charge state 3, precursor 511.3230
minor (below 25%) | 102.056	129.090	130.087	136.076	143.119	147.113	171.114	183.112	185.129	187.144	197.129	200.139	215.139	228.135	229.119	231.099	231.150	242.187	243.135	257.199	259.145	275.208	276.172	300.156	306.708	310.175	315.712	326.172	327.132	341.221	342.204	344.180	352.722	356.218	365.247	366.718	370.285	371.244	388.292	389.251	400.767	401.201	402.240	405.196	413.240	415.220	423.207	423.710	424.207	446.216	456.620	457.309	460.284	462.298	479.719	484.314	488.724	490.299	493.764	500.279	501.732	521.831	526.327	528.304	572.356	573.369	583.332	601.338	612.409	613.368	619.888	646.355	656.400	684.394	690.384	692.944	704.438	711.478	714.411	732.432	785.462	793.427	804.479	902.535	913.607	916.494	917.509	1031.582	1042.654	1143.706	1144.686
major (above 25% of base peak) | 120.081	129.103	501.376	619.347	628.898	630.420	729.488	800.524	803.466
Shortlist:
1. FKLTELAVELLKK: 0.99
Elemental formula: C73H126N16O19
Monoisotopic mass: 1530.9385 Da
Precursor error: +5.6 ppm
Share of listed intensity explained: 81%
Species: Methanococcus maripaludis
Order taken from the database: none
What each peak is: y1 (147.113); y2 (275.208); y3 (388.292); y4 (501.376); y5 (630.420); y5++ (315.712); y6 (729.488); y6++ (365.247); y7 (800.524); y7++ (400.767); y8 (913.607); y8++ (457.309); y9 (1042.654); y9++ (521.831); y10 (1143.706); y10++ (572.356); y11++ (628.898); y12++ (692.944); y12+++ (462.298); b2 (276.172); b3 (389.251); b4 (490.299); b5 (619.347); b5++ (310.175); b6 (732.432); b6++ (366.718); b7 (803.466); b7++ (402.240); b8 (902.535); b9 (1031.582); y1-H2O (129.103); y1-NH3 (130.087); y2-H2O (257.199); y3-H2O (370.285); y5-H2O (612.409); y5-H2O++ (306.708); y6-H2O (711.478); y11-H2O++ (619.888); b2-NH3 (259.145); b3-H2O (371.244); b5-H2O (601.338); b6-H2O (714.411); b7-H2O (785.462); a6 (704.438); AV-CO internal (143.119); AV internal (171.114); LA internal (185.129); LT-CO internal (187.144); LT-H2O internal (197.129); LT internal (215.139); VE internal (229.119); TE internal (231.099); KL internal (242.187); EL internal (243.135); AVE internal (300.156); LTE-H2O internal (326.172); VEL internal (342.204); LTE internal (344.180); ELL internal (356.218); ELAV internal (413.240); TELA internal (415.220); ELLK internal (484.314); imm. E (102.056); imm. F (120.081)

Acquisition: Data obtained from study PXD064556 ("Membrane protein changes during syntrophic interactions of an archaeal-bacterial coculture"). Species in the dataset: Nitratidesulfovibrio vulgaris str. Hildenborough and Methanococcus maripaludis S2. Conditions of this sample: treatment: monoculture; material: whole cells; medium: CCMA medium, anaerobic, 37 °C; time: stationary phase. Enzyme: trypsin. Note that the data were acquired on Orbitrap Exploris 480 with HCD fragmentation.